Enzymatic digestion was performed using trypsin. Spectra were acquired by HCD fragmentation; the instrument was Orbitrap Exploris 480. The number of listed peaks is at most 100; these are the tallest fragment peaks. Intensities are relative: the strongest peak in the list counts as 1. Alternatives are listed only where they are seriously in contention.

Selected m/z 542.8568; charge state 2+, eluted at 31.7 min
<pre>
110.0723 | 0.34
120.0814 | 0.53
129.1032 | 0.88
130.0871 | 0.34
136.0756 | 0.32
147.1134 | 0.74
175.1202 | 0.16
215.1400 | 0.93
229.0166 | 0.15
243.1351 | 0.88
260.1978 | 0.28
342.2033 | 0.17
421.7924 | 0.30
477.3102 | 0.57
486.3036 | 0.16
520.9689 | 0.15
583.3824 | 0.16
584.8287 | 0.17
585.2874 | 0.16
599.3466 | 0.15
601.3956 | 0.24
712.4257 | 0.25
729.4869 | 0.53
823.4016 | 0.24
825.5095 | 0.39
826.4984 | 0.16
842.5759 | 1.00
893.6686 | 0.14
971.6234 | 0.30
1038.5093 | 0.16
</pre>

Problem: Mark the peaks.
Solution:
| m/z | ion |
|---|---|
| 147.1134 | y1 +K |
| 260.1978 | y2 +L |
| 601.3956 | y5 +DLL |
| 729.4869 | y6 +K |
| 842.5759 | y7 +L |
| 421.7924 | y7²⁺ |
| 971.6234 | y8 +E |
| 243.1351 | b2 +LE |
| 599.3466 | b5 +LKD |
| 712.4257 | b6 +L |
| 825.5095 | b7 +L |
| 129.1032 | y1-H2O |
| 130.0871 | y1-NH3 |
| 583.3824 | y5-H2O |
| 477.3102 | y8-H2O²⁺ |
| 215.1400 | a2 |
| 342.2033 | int(DLL) |

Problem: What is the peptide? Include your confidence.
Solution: LELKDLLLK (high, 99%)

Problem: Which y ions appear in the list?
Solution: y1, y2, y5, y6, y7 and y8.

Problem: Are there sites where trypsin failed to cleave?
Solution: 1 missed: after K4.